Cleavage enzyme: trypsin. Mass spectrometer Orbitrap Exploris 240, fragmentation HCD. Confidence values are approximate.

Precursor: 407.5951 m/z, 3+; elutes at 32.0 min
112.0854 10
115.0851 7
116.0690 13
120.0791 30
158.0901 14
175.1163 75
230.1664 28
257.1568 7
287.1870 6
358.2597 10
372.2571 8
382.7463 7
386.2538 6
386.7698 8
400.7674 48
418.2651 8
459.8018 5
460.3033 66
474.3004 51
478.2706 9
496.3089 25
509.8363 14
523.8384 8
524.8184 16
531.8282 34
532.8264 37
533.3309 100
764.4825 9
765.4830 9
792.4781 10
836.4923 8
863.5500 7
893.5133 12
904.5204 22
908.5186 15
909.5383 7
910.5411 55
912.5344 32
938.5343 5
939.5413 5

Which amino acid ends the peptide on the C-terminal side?
Arginine, symbol R.

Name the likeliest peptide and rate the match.
[TMT6plex]-GVK[TMT6plex]GFVR [99%]

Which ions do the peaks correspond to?
y1 (175.1163), y4 (478.2706), y5^2 (418.2651), b1 (287.1870), b2 (386.2538), b3^2 (372.2571), b4^2 (400.7674), b5^2 (474.3004), b6^2 (523.8384), y1-NH3 (158.0901), y2-NH3 (257.1568), a2 (358.2597), imm. R-NH3 (112.0854), imm. F (120.0791), intact tag (230.1664)

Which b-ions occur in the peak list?
b1, b2, b3, b4, b5 and b6.

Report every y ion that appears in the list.
y1, y4 and y5.